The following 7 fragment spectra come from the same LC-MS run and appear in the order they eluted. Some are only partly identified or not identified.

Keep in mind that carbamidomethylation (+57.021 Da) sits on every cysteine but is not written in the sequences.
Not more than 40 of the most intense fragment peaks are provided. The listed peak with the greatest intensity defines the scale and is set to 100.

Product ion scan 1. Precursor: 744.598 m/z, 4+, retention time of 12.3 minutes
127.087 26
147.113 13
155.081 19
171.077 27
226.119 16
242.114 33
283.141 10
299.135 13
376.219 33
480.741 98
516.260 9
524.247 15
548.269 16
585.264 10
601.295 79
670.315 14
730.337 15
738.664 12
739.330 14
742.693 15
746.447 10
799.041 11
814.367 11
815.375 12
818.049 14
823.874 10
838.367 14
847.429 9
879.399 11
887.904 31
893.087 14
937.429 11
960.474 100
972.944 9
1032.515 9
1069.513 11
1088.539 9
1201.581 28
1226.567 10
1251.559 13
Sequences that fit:
1. GPSGPQGP(ox)SGPP(ox)GPKGNSGEP(ox)GAP(ox)GNKGDTGAK [30%]
Annotated peaks: 147.113: y1 | 376.219: y4 | 548.269: y6 | 847.429: y9 | 960.474: y10 | 480.741: y10^2+ | 516.260: y11^2+ | 1088.539: y12 | 1201.581: y13 | 601.295: y13^2+ | 1069.513: y23^2+ | 799.041: y26^3+ | 1226.567: y27^2+ | 818.049: y27^3+ | 893.087: y29^3+ | 155.081: b2 | 242.114: b3 | 299.135: b4 | 524.247: b6 | 838.367: b10 | 887.904: b20^2+ | 972.944: b22^2+ | 879.399: b20-NH3^2+ | 127.087: a2 | 171.077: GP(ox) internal | 226.119: PQ internal | 283.141: GPQ internal | 585.264: P(ox)GNKGD internal

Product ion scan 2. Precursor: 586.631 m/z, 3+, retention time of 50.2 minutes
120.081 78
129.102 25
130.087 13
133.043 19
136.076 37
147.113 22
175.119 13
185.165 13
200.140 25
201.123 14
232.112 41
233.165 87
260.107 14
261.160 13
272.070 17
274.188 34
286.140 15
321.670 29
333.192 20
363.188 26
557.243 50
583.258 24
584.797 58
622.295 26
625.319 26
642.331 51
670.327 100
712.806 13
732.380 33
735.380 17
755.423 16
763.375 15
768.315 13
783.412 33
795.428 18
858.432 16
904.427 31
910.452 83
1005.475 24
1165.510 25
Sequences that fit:
1. VSEREGSIYLNDFAR via the M+2 peak [75%]
Annotated peaks: 175.119: y1 | 622.295: y5 | 735.380: y6 | 858.432: b8 | 120.081: immonium F | 136.076: immonium Y

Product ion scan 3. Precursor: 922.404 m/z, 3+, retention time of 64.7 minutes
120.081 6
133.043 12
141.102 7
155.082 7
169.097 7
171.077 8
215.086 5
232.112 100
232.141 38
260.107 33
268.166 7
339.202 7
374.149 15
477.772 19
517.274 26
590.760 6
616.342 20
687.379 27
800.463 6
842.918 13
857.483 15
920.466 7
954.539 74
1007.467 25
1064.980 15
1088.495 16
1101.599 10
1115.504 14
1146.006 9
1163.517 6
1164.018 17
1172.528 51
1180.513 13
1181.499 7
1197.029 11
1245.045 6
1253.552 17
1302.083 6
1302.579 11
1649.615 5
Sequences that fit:
1. GGTCVNTEGSFQCDCPLGHELSPSR [45%]
2. CINMEGSFRCSCEPGYEVTPDKK via the M+1 peak [5%]
The fragments do not clearly separate these candidates.
Annotated peaks (best match): 1146.006: y20^2+ | 120.081: immonium F | 133.043: immonium C(cam)

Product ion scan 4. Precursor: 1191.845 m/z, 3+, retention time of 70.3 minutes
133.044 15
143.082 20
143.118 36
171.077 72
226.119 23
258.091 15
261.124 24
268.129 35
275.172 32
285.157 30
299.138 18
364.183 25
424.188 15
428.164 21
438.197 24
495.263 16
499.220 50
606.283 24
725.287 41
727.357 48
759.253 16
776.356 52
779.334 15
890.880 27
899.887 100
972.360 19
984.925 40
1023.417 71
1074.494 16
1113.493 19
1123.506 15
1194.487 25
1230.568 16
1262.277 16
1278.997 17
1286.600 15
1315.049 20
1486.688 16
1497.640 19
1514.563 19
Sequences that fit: no confident match

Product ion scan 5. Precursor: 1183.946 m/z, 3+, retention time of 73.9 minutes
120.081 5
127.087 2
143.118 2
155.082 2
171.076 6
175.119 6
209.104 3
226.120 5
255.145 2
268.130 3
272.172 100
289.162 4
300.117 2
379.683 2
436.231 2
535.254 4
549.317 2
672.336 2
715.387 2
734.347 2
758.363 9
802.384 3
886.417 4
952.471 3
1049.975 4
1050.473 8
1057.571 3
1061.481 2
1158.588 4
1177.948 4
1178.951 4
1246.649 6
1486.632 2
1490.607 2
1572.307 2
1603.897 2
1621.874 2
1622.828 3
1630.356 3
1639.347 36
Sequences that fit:
1. HAQVISSSGIVSLGIGDRNIDRTDLQTITNDPR via the M+1 peak [90%]
Bond coverage: 7 of 32
Annotated peaks: 175.119: y1 | 272.172: y2 | 1057.571: y9 | 209.104: b2 | 436.231: b4 | 549.317: b5 | 1621.874: b17 | 1246.649: b24^2+ | 1639.347: b31^2+ | 255.145: y2-NH3 | 1630.356: b31-H2O^2+ | 1177.948: precursor-NH3^3+

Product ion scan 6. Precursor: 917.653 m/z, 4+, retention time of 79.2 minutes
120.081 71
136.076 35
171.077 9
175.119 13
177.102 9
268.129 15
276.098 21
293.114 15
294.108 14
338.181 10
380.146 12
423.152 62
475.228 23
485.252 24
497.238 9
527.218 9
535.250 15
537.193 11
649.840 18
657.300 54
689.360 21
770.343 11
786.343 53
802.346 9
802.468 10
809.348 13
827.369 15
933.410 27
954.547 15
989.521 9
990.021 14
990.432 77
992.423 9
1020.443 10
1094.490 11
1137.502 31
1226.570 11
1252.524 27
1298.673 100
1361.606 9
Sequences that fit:
1. GSQGSQGPAGPP(ox)GPP(ox)GPP(ox)GPP(ox)GVSGGGYDFGFEGDFYR [30%]
Annotated peaks: 175.119: y1 | 338.181: y2 | 485.252: y3 | 657.300: y5 | 786.343: y6 | 933.410: y7 | 990.432: y8 | 1137.502: y9 | 1252.524: y10 | 1020.443: y19^2+ | 770.343: b9 | 827.369: b10 | 1094.490: b13 | 1361.606: b16 | 527.218: b6-H2O | 809.348: b10-H2O | 171.077: P(ox)G internal | 268.129: GPP(ox) internal | 535.250: PP(ox)GPP(ox)G internal | 120.081: immonium F | 136.076: immonium Y

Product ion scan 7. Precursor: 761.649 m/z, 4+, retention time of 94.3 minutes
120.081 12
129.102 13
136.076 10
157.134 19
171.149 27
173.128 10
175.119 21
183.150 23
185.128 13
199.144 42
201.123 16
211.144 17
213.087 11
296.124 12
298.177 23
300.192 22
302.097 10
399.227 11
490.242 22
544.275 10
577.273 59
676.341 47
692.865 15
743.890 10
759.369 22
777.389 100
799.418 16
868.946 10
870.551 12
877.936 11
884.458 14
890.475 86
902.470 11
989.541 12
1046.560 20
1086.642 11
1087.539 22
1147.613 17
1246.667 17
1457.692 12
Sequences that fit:
1. VVTPLSPPTNLHLEAN(deam)PDTGVLTVSWER [35%]
2. VVTPLSPPTN(deam)LHLEANPDTGVLTVSWER [30%]
3. VVTPLSPPTNLHLEANPDTGVLTVSWER via the M+1 peak [15%]
Annotated peaks (best match): 175.119: y1 | 490.242: y3 | 577.273: y4 | 676.341: y5 | 777.389: y6 | 890.475: y7 | 989.541: y8 | 1046.560: y9 | 1147.613: y10 | 199.144: b2 | 300.192: b3 | 1457.692: y13-NH3 | 171.149: a2 | 173.128: VT-CO internal | 183.150: PL-CO internal | 201.123: VT internal | 211.144: PL internal | 213.087: N(deam)P internal | 298.177: VTP internal | 399.227: TPLS internal

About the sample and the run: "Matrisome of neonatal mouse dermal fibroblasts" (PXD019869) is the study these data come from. Species sampled: Mus musculus. Sample conditions: material: extracellular matrix deposited by neonatal dermal fibroblasts; genotype: wild type; extract: decellularized matrix, urea solubilized, deglycosylated, Lys-C/trypsin digest. Digestion enzyme: trypsin. Instrument for these spectra: LTQ Orbitrap Velos.